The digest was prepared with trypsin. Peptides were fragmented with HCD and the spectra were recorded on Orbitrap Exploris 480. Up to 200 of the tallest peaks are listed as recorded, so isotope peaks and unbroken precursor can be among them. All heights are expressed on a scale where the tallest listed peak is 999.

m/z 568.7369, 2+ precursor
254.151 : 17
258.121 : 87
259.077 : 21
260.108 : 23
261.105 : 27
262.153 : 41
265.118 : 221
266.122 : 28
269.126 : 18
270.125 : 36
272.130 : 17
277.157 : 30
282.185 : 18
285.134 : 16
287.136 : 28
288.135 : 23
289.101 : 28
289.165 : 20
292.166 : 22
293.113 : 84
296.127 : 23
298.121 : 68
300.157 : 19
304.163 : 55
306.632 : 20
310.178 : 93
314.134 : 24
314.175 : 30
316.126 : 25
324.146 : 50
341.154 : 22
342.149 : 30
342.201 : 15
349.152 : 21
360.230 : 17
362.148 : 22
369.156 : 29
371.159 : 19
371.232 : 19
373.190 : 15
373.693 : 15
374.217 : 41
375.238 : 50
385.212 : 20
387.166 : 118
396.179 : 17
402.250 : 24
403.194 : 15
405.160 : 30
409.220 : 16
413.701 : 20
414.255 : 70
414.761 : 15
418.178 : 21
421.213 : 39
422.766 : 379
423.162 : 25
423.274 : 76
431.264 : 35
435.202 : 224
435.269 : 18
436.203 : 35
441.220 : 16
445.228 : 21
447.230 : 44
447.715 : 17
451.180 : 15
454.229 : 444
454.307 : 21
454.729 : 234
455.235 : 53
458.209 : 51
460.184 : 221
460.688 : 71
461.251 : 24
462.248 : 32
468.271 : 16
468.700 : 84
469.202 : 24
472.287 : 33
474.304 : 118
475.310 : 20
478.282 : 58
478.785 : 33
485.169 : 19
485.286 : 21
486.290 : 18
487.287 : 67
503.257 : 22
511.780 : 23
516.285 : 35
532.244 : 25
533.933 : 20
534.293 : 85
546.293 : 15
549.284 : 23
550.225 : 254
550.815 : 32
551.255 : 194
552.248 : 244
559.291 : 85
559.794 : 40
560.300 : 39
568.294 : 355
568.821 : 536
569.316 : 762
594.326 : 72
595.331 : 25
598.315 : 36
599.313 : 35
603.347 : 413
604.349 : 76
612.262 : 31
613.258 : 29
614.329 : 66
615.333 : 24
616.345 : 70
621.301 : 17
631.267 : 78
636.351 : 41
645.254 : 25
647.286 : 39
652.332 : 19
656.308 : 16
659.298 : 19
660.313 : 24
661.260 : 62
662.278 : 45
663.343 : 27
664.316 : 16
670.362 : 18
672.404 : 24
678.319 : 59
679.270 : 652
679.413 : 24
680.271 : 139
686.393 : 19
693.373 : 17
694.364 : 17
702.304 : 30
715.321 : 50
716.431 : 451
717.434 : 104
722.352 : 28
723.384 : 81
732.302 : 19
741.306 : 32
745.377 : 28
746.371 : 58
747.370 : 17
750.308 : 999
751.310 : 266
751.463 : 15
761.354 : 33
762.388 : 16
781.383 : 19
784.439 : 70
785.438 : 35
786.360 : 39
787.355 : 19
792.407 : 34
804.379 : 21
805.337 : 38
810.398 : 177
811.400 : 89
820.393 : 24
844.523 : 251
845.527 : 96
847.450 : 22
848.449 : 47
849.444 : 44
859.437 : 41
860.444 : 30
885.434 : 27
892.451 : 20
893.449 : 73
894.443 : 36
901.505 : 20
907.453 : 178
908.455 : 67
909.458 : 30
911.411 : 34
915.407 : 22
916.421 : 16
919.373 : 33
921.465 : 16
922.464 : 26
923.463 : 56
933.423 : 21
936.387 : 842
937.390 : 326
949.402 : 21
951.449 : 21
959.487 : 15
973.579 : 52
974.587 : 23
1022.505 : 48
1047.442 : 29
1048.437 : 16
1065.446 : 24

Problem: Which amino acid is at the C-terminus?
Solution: Residue: arginine (R).

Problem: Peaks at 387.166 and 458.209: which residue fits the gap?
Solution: The separation is 71.043, consistent with alanine (A) at residue mass 71.037.

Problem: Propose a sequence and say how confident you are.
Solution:
1. AEWAEDMER, probability 99%

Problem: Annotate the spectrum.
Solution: 750.308 y6, 936.387 y7, 679.270 y5, 937.390 y7 isotope, 751.310 y6 isotope, 550.225 y4, 435.202 y3, 460.184 y7-NH3(2+), 680.271 y5 isotope, 387.166 b3, 468.700 y7(2+), 460.688 y7-NH3(2+) isotope, 661.260 y5-H2O, 304.163 y2, 458.209 b4, 436.203 y3 isotope, 919.373 y7-NH3, 369.156 b3-H2O, 287.136 y2-NH3, 1065.446 y8, 469.202 y7(2+) isotope, 418.178 y3-NH3, 732.302 y6-H2O
Probably mixed in: YEKIEVLSR [z=2] - 262.153 y2, 293.113 b2, 375.238 y3, 474.304 y4, 534.293 b4, 603.347 y5, 716.431 y6, 844.523 y7